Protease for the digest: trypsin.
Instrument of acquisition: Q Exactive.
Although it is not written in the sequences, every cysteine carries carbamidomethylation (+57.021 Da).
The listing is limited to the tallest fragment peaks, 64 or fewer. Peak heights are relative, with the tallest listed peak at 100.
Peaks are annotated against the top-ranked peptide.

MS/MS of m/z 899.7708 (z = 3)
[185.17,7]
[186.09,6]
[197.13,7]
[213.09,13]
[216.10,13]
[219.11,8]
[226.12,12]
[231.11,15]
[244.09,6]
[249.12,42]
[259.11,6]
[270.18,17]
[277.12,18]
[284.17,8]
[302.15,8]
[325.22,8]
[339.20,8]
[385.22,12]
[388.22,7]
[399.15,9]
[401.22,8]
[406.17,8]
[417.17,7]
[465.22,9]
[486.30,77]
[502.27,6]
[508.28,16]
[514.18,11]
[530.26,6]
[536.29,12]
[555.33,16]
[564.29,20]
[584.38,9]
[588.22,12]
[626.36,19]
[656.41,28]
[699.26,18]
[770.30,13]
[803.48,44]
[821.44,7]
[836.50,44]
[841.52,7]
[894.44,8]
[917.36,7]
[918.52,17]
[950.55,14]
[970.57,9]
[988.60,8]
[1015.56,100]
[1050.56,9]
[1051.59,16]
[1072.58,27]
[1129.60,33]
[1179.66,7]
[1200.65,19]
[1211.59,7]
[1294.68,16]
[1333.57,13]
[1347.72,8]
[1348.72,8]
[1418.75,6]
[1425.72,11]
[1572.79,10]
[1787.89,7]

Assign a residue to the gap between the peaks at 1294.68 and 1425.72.
The distance between the peaks is 131.04, which fits the residue mass of methionine (M), 131.04.

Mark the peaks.
a2: 249.12
b2-H2O: 259.11
b2: 277.12
y2: 284.17
int. PLAG: 339.20
y3: 385.22
b3-H2O: 406.17
y6: 626.36
y8: 836.50
y16²⁺: 894.44
y9: 950.55
y10: 1051.59
y11: 1179.66
y12: 1294.68
y13: 1425.72
y14: 1572.79
y16: 1787.89

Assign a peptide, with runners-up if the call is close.
EFFGTSQLSQFMDQTNPLAGLTHK, 99%

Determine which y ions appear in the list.
y2, y3, y6, y8, y9, y10, y11, y12, y13, y14 and y16.

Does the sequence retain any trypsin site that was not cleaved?
No missed sites.

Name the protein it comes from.
DNA-directed RNA polymerase subunit beta (rpoB, Q0RRT0), residues 395 to 418.